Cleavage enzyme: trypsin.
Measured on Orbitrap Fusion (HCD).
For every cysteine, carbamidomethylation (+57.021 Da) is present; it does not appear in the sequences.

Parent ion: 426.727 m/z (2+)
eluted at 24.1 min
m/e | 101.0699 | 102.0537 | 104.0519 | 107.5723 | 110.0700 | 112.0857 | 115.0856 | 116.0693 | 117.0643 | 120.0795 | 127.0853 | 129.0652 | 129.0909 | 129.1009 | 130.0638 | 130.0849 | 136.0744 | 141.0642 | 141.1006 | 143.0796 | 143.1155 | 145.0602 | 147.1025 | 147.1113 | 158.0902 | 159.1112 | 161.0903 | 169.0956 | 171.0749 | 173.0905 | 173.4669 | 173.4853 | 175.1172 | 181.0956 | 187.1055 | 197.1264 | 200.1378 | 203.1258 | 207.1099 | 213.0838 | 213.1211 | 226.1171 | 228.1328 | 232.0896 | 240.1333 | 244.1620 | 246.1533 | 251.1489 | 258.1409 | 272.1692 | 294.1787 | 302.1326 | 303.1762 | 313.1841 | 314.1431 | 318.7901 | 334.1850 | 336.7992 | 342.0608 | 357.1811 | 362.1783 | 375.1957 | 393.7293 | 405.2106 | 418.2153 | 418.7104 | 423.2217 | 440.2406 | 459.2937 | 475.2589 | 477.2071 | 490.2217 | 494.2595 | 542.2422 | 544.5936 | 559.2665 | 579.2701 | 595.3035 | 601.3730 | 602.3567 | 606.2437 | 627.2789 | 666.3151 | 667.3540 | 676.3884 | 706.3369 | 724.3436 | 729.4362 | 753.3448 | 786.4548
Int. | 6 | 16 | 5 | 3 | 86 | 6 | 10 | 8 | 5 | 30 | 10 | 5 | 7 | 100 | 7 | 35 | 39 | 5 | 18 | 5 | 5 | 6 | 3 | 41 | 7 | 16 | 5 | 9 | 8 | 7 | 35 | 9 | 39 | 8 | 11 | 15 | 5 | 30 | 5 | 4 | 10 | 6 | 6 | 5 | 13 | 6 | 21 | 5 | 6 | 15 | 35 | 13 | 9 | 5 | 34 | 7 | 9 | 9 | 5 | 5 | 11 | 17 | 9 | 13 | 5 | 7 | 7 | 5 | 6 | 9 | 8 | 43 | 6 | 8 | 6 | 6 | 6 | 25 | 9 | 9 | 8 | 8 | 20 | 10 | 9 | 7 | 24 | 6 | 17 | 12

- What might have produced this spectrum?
  KETAEFK 0.99

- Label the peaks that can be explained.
  102.0537 is imm E | 120.0795 is imm F | 129.1009 is y1-H2O | 130.0849 is y1-NH3 | 147.1113 is y1 | 240.1333 is b2-H2O | 258.1409 is b2 | 294.1787 is y2 | 302.1326 is int(ETA) | 405.2106 is y3-H2O | 418.2153 is precursor-NH3(2+) | 423.2217 is y3 | 494.2595 is y4 | 542.2422 is b5-NH3 | 559.2665 is b5 | 595.3035 is y5 | 706.3369 is b6 | 724.3436 is y6

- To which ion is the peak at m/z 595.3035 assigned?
  Identity of m/z 595.3035: y5 - the last 5 residues (TAEFK), charge 1+.

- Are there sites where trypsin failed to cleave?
  missed=1; after K1.